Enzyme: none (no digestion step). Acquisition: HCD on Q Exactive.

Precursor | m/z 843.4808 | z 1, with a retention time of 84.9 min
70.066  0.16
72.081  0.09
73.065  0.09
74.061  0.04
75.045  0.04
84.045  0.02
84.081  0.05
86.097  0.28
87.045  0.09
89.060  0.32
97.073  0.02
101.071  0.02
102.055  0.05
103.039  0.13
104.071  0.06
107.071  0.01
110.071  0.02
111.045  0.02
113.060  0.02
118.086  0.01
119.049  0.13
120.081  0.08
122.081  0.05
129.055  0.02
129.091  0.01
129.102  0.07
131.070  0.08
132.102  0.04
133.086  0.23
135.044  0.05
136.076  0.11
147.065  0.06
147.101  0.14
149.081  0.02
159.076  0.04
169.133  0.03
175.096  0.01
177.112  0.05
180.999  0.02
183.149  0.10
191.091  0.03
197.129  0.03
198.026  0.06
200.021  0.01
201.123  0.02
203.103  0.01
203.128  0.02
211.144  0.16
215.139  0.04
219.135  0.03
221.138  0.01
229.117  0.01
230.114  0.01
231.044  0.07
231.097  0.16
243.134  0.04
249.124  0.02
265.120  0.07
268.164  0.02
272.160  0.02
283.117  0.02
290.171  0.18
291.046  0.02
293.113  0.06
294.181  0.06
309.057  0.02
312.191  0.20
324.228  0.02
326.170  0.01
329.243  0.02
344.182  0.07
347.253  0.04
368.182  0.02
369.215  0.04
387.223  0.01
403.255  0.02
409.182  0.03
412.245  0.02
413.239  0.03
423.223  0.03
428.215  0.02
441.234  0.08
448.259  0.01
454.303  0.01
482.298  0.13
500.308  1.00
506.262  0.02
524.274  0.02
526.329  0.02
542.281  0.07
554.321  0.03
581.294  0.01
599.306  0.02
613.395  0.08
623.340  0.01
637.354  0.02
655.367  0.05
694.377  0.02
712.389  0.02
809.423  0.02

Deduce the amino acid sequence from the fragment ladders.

For precursor m/z 843.4808 and charge 1+: neutral mass 842.474 Da.

y ladder, read from the C-terminal end, beginning with water plus a proton (19.018):
y1 132.102: +113.084 = L/I
y3 290.171: +158.069 = possibly A + S, or G + T
y4 403.255: +113.084 = L/I
y5 500.308: +97.053 = P
y6 613.395: +113.087 = L/I
Delta (MH+ - last y): 230.09 = possibly E + T

From a start of one proton (1.007), the b ions read from the N-terminal end:
b2 231.097: +230.090 = possibly E + T, or M + V
b3 344.182: +113.085 = L/I
b4 441.234: +97.052 = P
b5 554.321: +113.087 = L/I
b6 655.367: +101.046 = T
b7 712.389: +57.022 = G
What remains between the final b ion and the whole peptide (MH+, less water)? 113.08 = L/I

Putting the steps together: [gap 230.090]LPLTGL. This is not a full sequence. Read L as L or I.

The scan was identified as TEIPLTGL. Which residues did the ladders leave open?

230.090: TE, 230.090 by calculation
The whole peptide comes to 842.475 Da, against 842.474 measured.

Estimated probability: 99%
Peak labels: 70.066 Imm-P | 74.061 a1 | 84.045 Imm-E-H2O | 86.097 Imm-L/I | 102.055 Imm-E | 132.102 y1 | 203.103 a2 | 231.097 b2 | 272.160 y3-H2O | 290.171 y3 | 294.181 int(PLT-H2O) | 312.191 int(PLT) | 324.228 int(IPL) | 344.182 b3 | 369.215 int(PLTG) | 403.255 y4 | 413.239 a4 | 423.223 b4-H2O | 441.234 b4 | 482.298 y5-H2O | 500.308 y5 | 554.321 b5 | 613.395 y6 | 637.354 b6-H2O | 655.367 b6 | 694.377 b7-H2O | 712.389 b7